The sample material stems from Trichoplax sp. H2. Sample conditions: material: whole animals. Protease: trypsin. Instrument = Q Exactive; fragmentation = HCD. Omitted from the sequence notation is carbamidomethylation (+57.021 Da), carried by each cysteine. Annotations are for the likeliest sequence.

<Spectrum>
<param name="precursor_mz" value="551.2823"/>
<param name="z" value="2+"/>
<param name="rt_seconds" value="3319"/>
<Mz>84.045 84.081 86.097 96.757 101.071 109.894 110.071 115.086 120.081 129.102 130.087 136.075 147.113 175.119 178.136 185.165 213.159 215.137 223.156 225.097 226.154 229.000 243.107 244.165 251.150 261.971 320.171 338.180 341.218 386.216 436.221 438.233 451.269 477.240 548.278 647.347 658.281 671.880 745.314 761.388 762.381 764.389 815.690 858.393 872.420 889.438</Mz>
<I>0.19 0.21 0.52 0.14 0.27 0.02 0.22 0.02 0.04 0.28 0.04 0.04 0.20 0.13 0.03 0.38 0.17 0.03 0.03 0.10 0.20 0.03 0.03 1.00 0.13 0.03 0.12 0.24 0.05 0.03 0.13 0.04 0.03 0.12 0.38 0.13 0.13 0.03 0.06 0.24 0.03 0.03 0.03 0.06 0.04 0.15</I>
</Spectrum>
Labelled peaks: 147.113 = y1+, 244.165 = y2+, 764.389 = y6+, 338.180 = b3+, 451.269 = b4+, 858.393 = b7+, 129.102 = y1-H2O+, 130.087 = y1-NH3+, 226.154 = y2-H2O+, 320.171 = b3-H2O+, 84.045 = imm E-H2O, 84.081 = imm K-NH3, 86.097 = imm L/I, 110.071 = imm H, 136.075 = imm Y
Top hit: ISHLYEDPK (confidence 95%)
Modified residues: none
Monoisotopic mass: 1100.5502 Da
Error: -0.2 ppm
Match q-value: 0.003
Source protein: GDP-mannose 4,6 dehydratase (TRIADDRAFT_50808, B3S7D6)
Observed mass: 1100.550 Da
Order not shown by the fragments: I1-H3, Y5-D7
Further peaks fit a co-eluting peptide: VLQNVASQSR/2 at m/z 551.30, with 175.119 = y1+, 213.159 = b2+, 341.218 = b3+, 477.240 = y4+, 548.278 = y5+, 647.347 = y6+, 761.388 = y7+